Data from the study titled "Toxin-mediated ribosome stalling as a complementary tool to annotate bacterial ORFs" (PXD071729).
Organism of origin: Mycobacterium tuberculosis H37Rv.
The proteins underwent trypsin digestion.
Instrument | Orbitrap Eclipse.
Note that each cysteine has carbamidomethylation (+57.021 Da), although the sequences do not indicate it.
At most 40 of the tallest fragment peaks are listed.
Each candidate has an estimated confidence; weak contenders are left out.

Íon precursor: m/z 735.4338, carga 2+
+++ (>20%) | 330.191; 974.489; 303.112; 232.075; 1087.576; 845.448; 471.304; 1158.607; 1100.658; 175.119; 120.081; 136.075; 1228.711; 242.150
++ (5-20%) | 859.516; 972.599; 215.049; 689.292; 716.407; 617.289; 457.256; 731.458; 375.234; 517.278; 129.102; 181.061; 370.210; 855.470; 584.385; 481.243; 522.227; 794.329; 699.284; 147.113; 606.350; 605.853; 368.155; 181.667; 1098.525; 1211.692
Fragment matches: {"120.08": "imm. F", "175.12": "y1", "242.15": "b2", "370.21": "b3", "471.30": "y4", "481.24": "b5-NH3", "584.39": "y5", "606.35": "y11-NH3++", "731.46": "y6", "859.52": "y7", "972.60": "y8", "1100.66": "y10", "1211.69": "y11-NH3", "1228.71": "y11"}
Putative IDs: {"IQQGALQFIPAKR": 0.99}
Mods: none
Theoretical neutral mass: 1468.8514 Da
Share of listed intensity explained: 30%
Cleavages seen: 8 of 12
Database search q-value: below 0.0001
Protein match: 3-oxoacyl-[acyl-carrier-protein] reductase MabA (mabA, P9WGT3)
Location: 198-210
Measured neutral mass: 1468.853 Da